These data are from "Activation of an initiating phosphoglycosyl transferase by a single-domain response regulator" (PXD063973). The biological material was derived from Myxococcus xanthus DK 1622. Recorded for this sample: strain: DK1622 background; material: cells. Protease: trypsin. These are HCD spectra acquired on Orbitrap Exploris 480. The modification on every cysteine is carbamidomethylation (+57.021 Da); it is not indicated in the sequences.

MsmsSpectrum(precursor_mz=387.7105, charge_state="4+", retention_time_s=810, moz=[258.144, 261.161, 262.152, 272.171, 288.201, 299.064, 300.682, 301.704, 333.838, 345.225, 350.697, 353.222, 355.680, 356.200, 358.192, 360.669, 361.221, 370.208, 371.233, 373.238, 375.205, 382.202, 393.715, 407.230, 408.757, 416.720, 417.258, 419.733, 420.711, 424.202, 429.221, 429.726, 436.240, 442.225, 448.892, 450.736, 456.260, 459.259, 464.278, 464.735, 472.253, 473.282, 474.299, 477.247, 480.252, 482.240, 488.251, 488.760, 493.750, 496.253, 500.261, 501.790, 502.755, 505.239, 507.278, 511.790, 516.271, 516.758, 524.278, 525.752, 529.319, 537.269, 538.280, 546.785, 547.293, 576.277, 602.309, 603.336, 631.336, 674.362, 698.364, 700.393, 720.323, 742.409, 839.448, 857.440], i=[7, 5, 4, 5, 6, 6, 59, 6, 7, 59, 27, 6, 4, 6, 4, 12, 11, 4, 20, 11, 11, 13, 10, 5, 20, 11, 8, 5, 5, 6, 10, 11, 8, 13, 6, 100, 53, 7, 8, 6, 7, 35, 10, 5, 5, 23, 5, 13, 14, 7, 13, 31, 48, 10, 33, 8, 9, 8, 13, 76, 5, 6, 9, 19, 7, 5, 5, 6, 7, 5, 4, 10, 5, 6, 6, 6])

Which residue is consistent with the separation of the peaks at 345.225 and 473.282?
The peaks are 128.057 apart, matching glutamine (Q) with residue mass 128.059.

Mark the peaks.
345.23 is y3, 473.28 is y4, 258.14 is b2, 371.23 is b3, 742.41 is b7, 857.44 is b8, 429.22 is b8++, 502.76 is b9++, 538.28 is b10++, 602.31 is b11++, 456.26 is y4-NH3, 674.36 is y6-NH3, 516.27 is y10-NH3++, 353.22 is b3-H2O, 420.71 is b8-NH3++, 493.75 is b9-H2O++, 370.21 is int. AQVA

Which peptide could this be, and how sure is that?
{"KEIEGGKDFAQVAR": 0.99}